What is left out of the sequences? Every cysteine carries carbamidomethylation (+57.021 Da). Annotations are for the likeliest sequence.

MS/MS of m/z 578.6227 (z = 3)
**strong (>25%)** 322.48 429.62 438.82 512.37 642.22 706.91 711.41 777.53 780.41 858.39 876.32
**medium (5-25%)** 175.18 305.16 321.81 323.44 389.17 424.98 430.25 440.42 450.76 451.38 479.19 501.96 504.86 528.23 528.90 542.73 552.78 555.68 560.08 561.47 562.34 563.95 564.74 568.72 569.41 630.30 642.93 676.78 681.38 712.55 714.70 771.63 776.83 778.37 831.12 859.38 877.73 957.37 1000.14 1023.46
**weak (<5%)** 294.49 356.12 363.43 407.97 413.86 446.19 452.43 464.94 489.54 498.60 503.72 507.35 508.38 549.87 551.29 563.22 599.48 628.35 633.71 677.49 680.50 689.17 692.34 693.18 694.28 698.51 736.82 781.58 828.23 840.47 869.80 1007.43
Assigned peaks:
y1 175.18
y2 322.48
y3 451.38
y5 711.41
y6 858.39
y7 957.37
y7++ 479.19
y8++ 552.78
b6 630.30
b7 777.53
b7++ 389.17
b8 876.32
b8++ 438.82
b9 1023.46
b9++ 512.37
b11++ 642.22
b12++ 706.91
b13++ 780.41
y4-H2O 562.34
y6-H2O 840.47
y6++ or b8-H2O++ 429.62
y3 isotope 452.43
y5 isotope 712.55
b7 isotope 778.37
y6 isotope 859.38
Best match: RAPSAFFVFMEEFR (0.99)
Mods: none
Elemental formula: C82H116N20O20S
Monoisotopic mass: 1732.8395 Da
Share of listed intensity explained: 70%
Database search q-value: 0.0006
From protein: HMGB1 (Os06g0728000, B9FR00)
Residues: 44-57
Precursor neutral mass: 1732.846 Da
Residues the ladder does not order: R1-F6, M10-E11

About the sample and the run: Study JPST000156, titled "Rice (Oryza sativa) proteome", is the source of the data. Taxon: Oryza sativa. Sample details: material: undifferentiated cultured cells; extract: tryptic digest; fraction: IEF fraction 4. Protein cleavage by trypsin. What were the spectra measured on? LTQ Orbitrap. Low-resolution MS/MS; allow 0.5 m/z on fragment masses.